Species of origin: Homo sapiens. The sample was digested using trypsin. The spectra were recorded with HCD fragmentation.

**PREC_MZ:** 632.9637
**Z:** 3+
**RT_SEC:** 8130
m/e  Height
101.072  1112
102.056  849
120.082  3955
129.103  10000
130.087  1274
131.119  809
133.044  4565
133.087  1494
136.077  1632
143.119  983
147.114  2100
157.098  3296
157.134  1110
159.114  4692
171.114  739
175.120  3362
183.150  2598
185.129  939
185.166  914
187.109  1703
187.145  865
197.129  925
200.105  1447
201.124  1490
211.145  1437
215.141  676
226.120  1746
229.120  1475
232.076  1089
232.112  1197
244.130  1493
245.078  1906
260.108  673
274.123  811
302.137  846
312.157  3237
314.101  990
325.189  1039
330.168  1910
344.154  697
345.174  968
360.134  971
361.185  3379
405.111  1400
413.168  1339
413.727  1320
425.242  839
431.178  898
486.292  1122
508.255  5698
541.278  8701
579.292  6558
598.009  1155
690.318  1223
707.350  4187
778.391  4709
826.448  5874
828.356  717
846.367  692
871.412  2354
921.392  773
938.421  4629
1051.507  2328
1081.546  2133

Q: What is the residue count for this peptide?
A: Length: 17 residues.

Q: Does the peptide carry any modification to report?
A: Yes, report carbamidomethylation on C7, carbamidomethylation on C10 and deamidation on Q16.

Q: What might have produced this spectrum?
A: GVSVDEC[Carbamidomethyl]VLC[Carbamidomethyl]AQAFGQ[Deamidated]R (almost certain)

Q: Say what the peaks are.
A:
129.103 → a2
579.292 → y5
508.255 → y4
778.391 → y7
159.114 → internal VS-CO
938.421 → y8
133.044 → imm. C(cam)
707.350 → y6
120.082 → imm. F
361.185 → y3
175.120 → y1
157.098 → b2
1051.507 → y9
245.078 → internal DE
226.120 → b3-H2O
187.109 → internal VS
244.130 → b3
200.105 → internal AQ
405.111 → internal DEC[Carbamidomethyl]
232.112 → internal C[Carbamidomethyl]V-CO
101.072 → imm. Q
232.076 → internal C[Carbamidomethyl]A
325.189 → b4-H2O
360.134 → internal C[Carbamidomethyl]AQ
431.178 → internal SVDE
102.056 → imm. E
302.137 → internal SVD
274.123 → internal LC[Carbamidomethyl]
921.392 → y8-NH3
828.356 → b8-H2O
846.367 → b8
260.108 → internal C[Carbamidomethyl]V